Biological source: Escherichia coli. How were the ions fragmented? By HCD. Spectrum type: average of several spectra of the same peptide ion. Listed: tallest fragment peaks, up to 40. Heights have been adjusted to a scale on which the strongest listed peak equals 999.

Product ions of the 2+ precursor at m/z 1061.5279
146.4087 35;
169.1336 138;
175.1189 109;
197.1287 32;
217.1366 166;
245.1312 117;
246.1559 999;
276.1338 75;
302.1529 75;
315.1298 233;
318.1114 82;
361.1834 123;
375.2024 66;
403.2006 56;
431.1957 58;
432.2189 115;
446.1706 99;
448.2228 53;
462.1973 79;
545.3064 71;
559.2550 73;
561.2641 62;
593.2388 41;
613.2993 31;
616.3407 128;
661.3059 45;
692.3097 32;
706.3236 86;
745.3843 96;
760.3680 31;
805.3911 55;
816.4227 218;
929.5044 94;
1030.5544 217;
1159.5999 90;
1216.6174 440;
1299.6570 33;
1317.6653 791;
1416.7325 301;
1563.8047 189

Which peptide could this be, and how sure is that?
LMGEQFVTGETIAEALAN[+0.9840]AR 0.99

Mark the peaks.
  246.1559 y2+
  1317.6653 y13+
  1216.6174 y12+
  1416.7325 y14+
  315.1298 int(GEQ)
  816.4227 y8+
  1030.5544 y10+
  1563.8047 y15+
  217.1366 a2+
  616.3407 y6+
  361.1834 y3+
  245.1312 b2+
  432.2189 y4+
  175.1189 y1+
  446.1706 int(MGEQ)
  745.3843 y7+
  929.5044 y9+
  1159.5999 y11+
  706.3236 b6+
  318.1114 int(MGE)
  462.1973 int(GEQF)
  276.1338 int(QF)
  302.1529 b3+
  559.2550 b5+
  545.3064 y5+
  375.2024 int(QFV)
  431.1957 b4+
  403.2006 a4+
  805.3911 b7+
  1299.6570 y13-H2O+

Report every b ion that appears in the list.
b2, b3, b4, b5, b6 and b7.